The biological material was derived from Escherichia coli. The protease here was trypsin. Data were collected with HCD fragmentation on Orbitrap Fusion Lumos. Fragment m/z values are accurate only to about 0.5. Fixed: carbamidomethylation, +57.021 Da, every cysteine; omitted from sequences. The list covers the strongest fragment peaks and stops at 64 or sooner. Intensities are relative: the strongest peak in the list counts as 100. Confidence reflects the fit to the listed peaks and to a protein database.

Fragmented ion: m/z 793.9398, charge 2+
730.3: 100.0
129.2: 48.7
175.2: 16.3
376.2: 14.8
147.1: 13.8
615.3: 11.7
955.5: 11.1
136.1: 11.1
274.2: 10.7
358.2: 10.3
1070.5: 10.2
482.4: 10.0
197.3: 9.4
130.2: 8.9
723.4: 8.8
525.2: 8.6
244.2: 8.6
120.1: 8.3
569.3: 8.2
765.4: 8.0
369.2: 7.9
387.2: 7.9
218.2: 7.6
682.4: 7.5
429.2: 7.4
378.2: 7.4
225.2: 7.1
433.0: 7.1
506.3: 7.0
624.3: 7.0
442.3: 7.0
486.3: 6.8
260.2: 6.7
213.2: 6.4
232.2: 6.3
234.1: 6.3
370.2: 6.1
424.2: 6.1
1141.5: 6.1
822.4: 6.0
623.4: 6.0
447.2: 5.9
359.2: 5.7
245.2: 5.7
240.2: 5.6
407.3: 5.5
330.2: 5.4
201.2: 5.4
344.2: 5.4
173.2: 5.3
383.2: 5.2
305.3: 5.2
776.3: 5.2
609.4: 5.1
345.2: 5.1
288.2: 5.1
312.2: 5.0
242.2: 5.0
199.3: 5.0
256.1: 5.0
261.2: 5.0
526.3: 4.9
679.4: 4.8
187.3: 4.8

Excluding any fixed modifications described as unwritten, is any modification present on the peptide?
No modifications to list.

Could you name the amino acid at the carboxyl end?
Lysine, K.

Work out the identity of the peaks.
y1+ +K at 147.1 | y2+ +A at 218.2 | y3+ +C at 378.2 | y4+ +F at 525.2 | y5+ +V at 624.3 | y6+ +V at 723.4 | y7+ +V at 822.4 | y13++ at 730.3 | b2+ +KI at 242.2 | b7+ at 765.4 | b9++ +VV at 482.4 | y1-H2O+ at 129.2 | y2-NH3+ at 201.2 | b2-NH3+ at 225.2 | a4+ at 442.3 | Imm-F at 120.1

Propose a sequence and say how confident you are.
KILDASHVVVFCAK
Probability: 99%

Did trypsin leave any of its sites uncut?
Yes: after K1 (1 in all).